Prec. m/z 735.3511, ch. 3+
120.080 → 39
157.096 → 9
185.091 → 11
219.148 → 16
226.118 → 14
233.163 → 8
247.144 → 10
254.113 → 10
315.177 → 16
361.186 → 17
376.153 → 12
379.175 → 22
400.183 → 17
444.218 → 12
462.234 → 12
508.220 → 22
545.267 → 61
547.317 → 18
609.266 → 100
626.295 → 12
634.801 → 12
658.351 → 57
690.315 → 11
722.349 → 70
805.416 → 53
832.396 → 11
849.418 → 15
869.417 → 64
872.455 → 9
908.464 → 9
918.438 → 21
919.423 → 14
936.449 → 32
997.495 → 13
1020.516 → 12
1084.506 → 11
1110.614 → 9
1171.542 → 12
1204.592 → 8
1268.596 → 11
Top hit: VFNLM[Oxidation]DLSPSSQFITEGM[Oxidation]R
Estimated confidence: high, 99%
Alternatives: none
Modifications: oxidation on M5 and oxidation on M18; Calculated monoisotopic mass: 2203.0289 Da; Matched intensity: 87%; Backbone bonds with an ion: 11 of 18; Organism: Pisum sativum; Observed mass: 2203.031 Da
What each peak is: [(120.080, "immonium F"), (157.096, "internal-SP-CO"), (185.091, "internal-SP"), (219.148, "a2"), (247.144, "b2"), (315.177, "y3-CH4SO"), (361.186, "b3"), (376.153, "internal-LM[Oxidation]D"), (379.175, "y3"), (400.183, "internal-PSSQ"), (444.218, "y4-CH4SO"), (508.220, "y4"), (545.267, "y5-CH4SO"), (609.266, "y5"), (634.801, "y11 2+"), (658.351, "y6-CH4SO"), (722.349, "y6"), (805.416, "y7-CH4SO"), (832.396, "b7-NH3"), (849.418, "b7"), (869.417, "y7"), (872.455, "b8-CH4SO"), (918.438, "b8-H2O"), (919.423, "b8-NH3"), (936.449, "b8"), (1020.516, "y9-CH4SO"), (1084.506, "y9"), (1171.542, "y10"), (1204.592, "y11-CH4SO"), (1268.596, "y11")]

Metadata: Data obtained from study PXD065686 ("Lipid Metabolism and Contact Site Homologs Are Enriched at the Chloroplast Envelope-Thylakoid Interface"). The sample was obtained from Lathyrus oleraceus. Sample details: material: chloroplast membrane fraction; extract: sucrose gradient membrane fraction, in-gel tryptic digest. Proteins were digested with trypsin. Mass spectrometer: Orbitrap Eclipse.